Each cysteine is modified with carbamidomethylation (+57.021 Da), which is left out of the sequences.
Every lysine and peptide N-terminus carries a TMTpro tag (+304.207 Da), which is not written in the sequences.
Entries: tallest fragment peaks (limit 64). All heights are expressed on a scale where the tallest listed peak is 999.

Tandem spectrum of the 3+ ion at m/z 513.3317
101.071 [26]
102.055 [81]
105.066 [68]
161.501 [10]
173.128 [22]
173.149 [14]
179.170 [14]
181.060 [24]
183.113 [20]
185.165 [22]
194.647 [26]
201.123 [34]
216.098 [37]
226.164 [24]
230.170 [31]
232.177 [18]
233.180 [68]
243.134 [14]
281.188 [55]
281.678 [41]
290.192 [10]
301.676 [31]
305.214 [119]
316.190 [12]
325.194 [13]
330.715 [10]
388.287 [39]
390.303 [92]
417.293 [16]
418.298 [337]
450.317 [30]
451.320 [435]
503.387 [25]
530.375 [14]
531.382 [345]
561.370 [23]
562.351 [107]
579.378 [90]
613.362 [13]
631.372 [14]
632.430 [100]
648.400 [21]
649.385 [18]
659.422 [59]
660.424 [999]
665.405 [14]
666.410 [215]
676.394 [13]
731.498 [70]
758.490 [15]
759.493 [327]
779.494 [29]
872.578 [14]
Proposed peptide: LLEVLSQK
Est. probability: 99%
Mods: only the fixed ones | Formula: C58[13C]14H126N12[15N]4O19 | Theoretical neutral mass: 1536.9736 Da | Explained intensity: 85% | Cleavages seen: 7 of 7 | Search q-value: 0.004 | Neutral mass: 1536.973 Da | Specificity: one end was not made by the enzyme | Order not fixed by the main ion series: none
Annotation:
101.07,imm. Q
102.06,imm. E
173.13,internal LS-CO
183.11,internal LS-H2O
201.12,internal LS
216.10,internal SQ
226.16,y1^2
243.13,internal LE
281.68,y2-NH3^2
290.19,y2^2
305.21,whole tag
325.19,y3-NH3^2
390.30,a1
418.30,b1
451.32,y1
503.39,a2
531.38,b2
561.37,y2-H2O
562.35,y2-NH3
579.38,y2
632.43,a3
648.40,y3-H2O
649.39,y3-NH3
660.42,b3
666.41,y3
731.50,a4
759.49,b4
779.49,y4
872.58,b5

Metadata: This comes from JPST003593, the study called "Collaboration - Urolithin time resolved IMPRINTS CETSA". The sample originates from Homo sapiens. Sample details: strain: HEK293; material: cells; fraction: 2. Digestion protease: trypsin. Spectra from Q Exactive, fragmentation method HCD.